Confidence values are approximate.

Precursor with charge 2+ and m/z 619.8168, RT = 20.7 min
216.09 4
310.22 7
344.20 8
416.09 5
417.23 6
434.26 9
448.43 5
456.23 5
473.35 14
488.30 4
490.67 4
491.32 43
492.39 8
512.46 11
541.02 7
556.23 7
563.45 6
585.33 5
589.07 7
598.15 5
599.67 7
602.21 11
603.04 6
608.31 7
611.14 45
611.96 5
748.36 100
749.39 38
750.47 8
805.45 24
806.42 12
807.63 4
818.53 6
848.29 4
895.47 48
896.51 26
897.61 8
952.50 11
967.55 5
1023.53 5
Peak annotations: 417.23 y4, 488.30 y5 +A, 748.36 y7 +PY, 895.47 y8 +F, 448.43 y8 2+, 1023.53 y9 +K, 512.46 y9 2+, 216.09 b2 +[Carbamidomethyl]-AS, 344.20 b3 +K, 491.32 b4 +F, 473.35 b4-H2O, 805.45 b7-NH3, 611.14 p-H2O 2+, 492.39 b4 iso1, 749.39 y7 iso1, 806.42 b7-NH3 iso1, 896.51 y8 iso1
Ranked matches:
1) [Carbamidomethyl]-ASKFPYAANGR: 80%
2) anything else: 20%
Measured neutral mass: 1237.619 Da

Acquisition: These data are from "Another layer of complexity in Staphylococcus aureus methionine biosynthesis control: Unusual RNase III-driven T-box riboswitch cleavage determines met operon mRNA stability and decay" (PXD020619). Sampled organism(s): Staphylococcus aureus subsp. aureus str. Newman. Recorded for this sample: strain: Newman; material: cells; medium: chemically defined medium without methionine; treatment: methionine addition after methionine deprivation; dose: 10 mM methionine; time: 60 min after methionine addition; method: Orbitrap Elite, label-free. The protease used was trypsin. MS/MS fragmentation: CID. Expect fragment mass errors of up to 0.5 m/z.